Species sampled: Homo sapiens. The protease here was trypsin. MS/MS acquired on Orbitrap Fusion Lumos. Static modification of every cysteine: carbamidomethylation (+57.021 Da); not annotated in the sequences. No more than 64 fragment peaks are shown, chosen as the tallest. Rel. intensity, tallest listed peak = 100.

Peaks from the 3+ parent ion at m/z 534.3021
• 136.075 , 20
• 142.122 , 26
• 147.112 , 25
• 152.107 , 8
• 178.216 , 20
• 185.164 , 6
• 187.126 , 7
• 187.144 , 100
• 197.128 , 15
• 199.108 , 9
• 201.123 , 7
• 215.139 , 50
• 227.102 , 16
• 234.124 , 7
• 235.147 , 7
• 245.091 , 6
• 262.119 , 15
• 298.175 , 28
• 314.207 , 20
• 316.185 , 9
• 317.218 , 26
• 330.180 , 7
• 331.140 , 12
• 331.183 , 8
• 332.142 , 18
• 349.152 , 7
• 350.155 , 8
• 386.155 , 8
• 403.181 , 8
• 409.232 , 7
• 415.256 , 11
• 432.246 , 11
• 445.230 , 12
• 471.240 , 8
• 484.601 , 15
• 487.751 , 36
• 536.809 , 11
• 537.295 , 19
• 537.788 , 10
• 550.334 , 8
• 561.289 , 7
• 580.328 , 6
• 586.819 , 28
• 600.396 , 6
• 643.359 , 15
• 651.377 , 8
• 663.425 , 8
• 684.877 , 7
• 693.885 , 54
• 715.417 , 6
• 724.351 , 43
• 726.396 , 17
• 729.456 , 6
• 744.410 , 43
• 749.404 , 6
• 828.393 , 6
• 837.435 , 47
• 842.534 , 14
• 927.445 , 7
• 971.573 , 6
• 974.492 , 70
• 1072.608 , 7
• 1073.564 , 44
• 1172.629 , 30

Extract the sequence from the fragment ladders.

A precursor at m/z 534.3021 with charge 3+ means a neutral mass of 1599.884 Da.

Stepping through the y ions from the C-terminus, beginning from water plus a proton (19.018):
y1 147.112: +128.094 = K
y3 317.218: +170.106 = a gap, perhaps A + V, or G + L/I
y4 432.246: +115.028 = D
y5 561.289: +129.043 = E
y6 724.351: +163.062 = Y
y7 837.435: +113.084 = L/I
y8 974.492: +137.057 = H
y9 1073.564: +99.072 = V
y10 1172.629: +99.065 = V
Difference between MH+ and the last y ion: 428.26 = a gap (residues unknown)

b series, read from the N-terminus, starting from a proton (1.007):
b2 215.139: +214.132 = a gap, perhaps L/I + T
b3 316.185: +101.046 = T

Across the two ladders, b 316.185 to the complement of y 1172.629: 113.09 = L/I

So far the sequence reads [gap 214.132]TLVVHLYED[gap 170.106]K, with masses in place of the unread parts. L stands for leucine or isoleucine, which have the same mass.

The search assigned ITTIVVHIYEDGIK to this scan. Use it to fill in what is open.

The gap of 214.132 is IT, calculated 214.132.
The gap of 170.106 is GI, calculated 170.106.
Calculated mass 1599.887 Da; observed 1599.884 Da.

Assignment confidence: confident
Ions assigned: 136.075: Y immonium; 147.112: y1+; 187.144: a2+; 197.128: b2-H2O+; 215.139: b2+; 298.175: b3-H2O+; 314.207: TIV internal; 316.185: b3+; 317.218: y3+; 415.256: TTIV internal; 432.246: y4+; 487.751: y8++; 561.289: y5+; 586.819: y10++; 643.359: y11++; 684.877: y12-H2O++; 693.885: y12++; 724.351: y6+; 744.410: y13++; 837.435: y7+; 974.492: y8+; 1073.564: y9+; 1172.629: y10+